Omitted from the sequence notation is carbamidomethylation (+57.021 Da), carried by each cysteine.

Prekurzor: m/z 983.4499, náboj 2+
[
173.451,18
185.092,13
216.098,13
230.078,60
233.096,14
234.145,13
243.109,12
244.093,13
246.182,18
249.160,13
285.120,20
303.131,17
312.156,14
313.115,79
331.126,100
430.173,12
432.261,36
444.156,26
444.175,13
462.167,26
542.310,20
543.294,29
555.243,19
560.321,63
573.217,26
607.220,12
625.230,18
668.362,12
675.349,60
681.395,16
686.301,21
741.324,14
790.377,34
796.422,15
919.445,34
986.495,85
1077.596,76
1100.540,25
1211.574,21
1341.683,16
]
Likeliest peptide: DNTMYIQNPVDN(+0.98)QWVK
Match confidence: 98%
Modified residues: deamidation on N12
Monoisotopic mass: 1964.8938 Da
Protein match: Lipoprotein (HMPREF0397_0888, D5RCF3)
Fragment assignments: 216.098 int. NT; 230.078 b2; 233.096 int. TM; 243.109 int. QN; 244.093 int. N(+0.98)Q; 246.182 y2; 303.131 a3; 312.156 int. PVD; 313.115 b3-H2O; 331.126 b3; 430.173 int. N(+0.98)QW; 432.261 y3; 444.156 b4-H2O; 462.167 b4; 542.310 y4-H2O; 543.294 y4-NH3; 555.243 int. PVDN(+0.98)Q; 560.321 y4; 607.220 b5-H2O; 625.230 b5; 675.349 y5; 741.324 int. PVDN(+0.98)QW; 790.377 y6; 986.495 y8; 1100.540 y9; 1211.574 y10-NH3; 1341.683 y11

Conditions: The sample derives from Fusobacterium nucleatum subsp. nucleatum ATCC 23726. Conditions of this sample: strain: ATCC 23726; material: cells; genome: NZ_CP028109.1. Enzymatic digestion was performed using trypsin. Fragmentation was carried out by HCD, with Orbitrap Fusion as the instrument.